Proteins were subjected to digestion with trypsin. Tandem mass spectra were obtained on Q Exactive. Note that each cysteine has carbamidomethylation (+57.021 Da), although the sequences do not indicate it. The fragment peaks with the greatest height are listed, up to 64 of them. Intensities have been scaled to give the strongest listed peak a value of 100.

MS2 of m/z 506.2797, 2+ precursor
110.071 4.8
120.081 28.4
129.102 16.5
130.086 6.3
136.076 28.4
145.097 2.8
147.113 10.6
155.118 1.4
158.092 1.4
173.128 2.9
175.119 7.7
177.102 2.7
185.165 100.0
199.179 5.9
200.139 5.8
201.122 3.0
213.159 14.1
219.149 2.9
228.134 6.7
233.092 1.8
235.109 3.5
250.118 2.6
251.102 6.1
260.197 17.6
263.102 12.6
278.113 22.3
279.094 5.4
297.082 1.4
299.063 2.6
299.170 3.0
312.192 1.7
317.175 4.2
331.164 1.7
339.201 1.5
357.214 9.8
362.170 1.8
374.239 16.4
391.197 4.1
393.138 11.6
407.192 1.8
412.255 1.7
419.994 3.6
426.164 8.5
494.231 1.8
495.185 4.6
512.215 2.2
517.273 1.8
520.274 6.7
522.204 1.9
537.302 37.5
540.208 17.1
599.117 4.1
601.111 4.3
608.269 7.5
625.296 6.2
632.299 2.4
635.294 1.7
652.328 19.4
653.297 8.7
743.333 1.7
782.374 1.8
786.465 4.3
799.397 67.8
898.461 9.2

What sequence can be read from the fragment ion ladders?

Precursor record: m/z 506.2797 | charge 2+ | neutral mass 1010.545 Da.

Starting from water plus a proton (19.018), the y series reads from the C-terminus:
y1 147.113: +128.095 = K
y2 260.197: +113.084 = L/I
y3 374.239: +114.042 = N
y4 537.302: +163.063 = Y
y5 652.328: +115.026 = D
y6 799.397: +147.069 = F
y7 898.461: +99.064 = V
Subtracting the last y ion from MH+: 113.09 = L/I

So the match is LVFDYNLK, and its mass works out to 1010.544 Da. These steps cannot tell L from I.

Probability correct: 99%
Fragment annotation: 185.165 a2, 799.397 y6, 537.302 y4, 120.081 immonium F, 136.076 immonium Y, 278.113 internal YN, 652.328 y5, 260.197 y2, 540.208 internal FDYN, 129.102 y1-H2O, 374.239 y3, 213.159 b2, 263.102 internal FD, 393.138 internal DYN, 147.113 y1, 357.214 y3-NH3, 898.461 y7, 426.164 internal FDY, 520.274 y4-NH3, 228.134 internal NL, 130.086 y1-NH3, 200.139 internal NL-CO, 391.197 y6-H2O^2+, 235.109 internal FD-CO, 250.118 internal YN-CO, 362.170 internal VFD, 782.374 y6-NH3